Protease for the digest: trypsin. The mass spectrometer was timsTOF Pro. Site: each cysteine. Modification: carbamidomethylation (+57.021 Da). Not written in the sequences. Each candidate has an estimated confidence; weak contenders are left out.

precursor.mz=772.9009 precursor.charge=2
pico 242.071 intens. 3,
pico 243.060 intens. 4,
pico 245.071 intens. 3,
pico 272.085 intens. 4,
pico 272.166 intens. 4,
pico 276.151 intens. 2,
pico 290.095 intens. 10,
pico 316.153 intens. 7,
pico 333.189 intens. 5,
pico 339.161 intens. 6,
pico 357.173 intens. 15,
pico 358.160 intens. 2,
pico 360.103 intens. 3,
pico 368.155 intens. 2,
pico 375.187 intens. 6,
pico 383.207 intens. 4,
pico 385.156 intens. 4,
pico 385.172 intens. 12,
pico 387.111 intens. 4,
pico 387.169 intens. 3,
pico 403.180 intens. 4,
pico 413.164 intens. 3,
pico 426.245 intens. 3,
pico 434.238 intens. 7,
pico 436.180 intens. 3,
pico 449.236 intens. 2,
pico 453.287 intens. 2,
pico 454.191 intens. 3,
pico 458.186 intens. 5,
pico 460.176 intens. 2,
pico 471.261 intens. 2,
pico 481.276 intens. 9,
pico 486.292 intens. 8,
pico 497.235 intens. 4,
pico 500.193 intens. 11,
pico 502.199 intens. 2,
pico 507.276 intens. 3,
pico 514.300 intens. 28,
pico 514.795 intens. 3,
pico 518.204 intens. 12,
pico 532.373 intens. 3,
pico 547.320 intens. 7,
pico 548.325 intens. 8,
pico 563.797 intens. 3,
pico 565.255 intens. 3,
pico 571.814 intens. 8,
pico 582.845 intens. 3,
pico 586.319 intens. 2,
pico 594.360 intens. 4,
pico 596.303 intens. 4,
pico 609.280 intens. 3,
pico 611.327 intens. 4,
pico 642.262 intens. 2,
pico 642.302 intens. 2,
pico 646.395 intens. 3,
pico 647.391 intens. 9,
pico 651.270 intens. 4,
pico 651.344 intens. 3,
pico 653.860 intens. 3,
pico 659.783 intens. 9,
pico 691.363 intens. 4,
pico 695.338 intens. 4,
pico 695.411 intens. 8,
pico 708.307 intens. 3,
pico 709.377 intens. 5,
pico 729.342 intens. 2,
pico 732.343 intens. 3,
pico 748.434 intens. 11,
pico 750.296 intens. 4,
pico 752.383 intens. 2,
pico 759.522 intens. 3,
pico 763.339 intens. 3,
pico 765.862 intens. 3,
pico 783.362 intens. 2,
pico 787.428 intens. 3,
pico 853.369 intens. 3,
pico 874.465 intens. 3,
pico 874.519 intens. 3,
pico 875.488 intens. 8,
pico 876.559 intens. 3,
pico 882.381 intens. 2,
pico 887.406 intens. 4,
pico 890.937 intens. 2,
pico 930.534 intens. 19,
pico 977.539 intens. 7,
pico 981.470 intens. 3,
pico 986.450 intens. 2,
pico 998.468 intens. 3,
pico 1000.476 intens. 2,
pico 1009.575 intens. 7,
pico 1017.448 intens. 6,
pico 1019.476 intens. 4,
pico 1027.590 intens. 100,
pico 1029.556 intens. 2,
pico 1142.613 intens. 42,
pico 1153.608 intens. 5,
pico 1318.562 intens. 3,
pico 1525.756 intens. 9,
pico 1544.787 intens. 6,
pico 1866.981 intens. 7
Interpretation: SDSIDPGNLVITWK, probability 99%
Chemical formula: C69H109N17O23
Calculated monoisotopic mass: 1543.7882 Da
Share of listed intensity explained: 50%
Backbone bonds with an ion: 8 of 13
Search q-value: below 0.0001
Neutral mass: 1543.787 Da
Residues the ladder does not order: S1-S3, G7-L9, W13-K14
What each peak is: {"b3-H2O": 272.085, "b3": 290.095, "y2": 333.189, "a4": 375.187, "b4-H2O": 385.172, "b4": 403.180, "y3": 434.238, "PGNLV internal": 481.276, "b5-H2O": 500.193, "y9++": 514.300, "b5": 518.204, "y4": 547.320, "y10++": 571.814, "PGNLVI internal": 594.360, "y5": 646.395, "b9-NH3": 882.381, "y8": 930.534, "b10": 998.468, "y9-H2O": 1009.575, "y9": 1027.590, "y10": 1142.613, "p": 1544.787}